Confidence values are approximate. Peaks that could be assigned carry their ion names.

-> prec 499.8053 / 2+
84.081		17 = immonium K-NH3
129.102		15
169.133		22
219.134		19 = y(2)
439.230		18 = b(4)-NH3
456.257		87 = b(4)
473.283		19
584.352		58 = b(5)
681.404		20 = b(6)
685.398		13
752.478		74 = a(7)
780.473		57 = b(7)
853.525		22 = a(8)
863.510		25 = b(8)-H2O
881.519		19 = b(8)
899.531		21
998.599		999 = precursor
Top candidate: RALDKPVTV, 0.99
Chemical formula: C44H79N13O13 | Error: +4.0 ppm | Bond coverage: 5 of 8 | Precursor neutral mass: 997.596 Da | Stretches of unproven order: R1-D4

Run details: The origin of the sample is Homo sapiens. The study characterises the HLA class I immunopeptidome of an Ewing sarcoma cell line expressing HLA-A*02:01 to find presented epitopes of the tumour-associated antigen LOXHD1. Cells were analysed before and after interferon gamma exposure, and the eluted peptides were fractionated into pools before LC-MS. Sample conditions: run type: fraction series; strain: SK-N-MC expressing HLA-A*02:01; material: cells; health: Ewing sarcoma; treatment: untreated; extract: HLA class I peptides (bb7.2 immunoprecipitation); fraction: 3. No digest: the peptides were measured without adding a protease. Spectrometer: Orbitrap Fusion.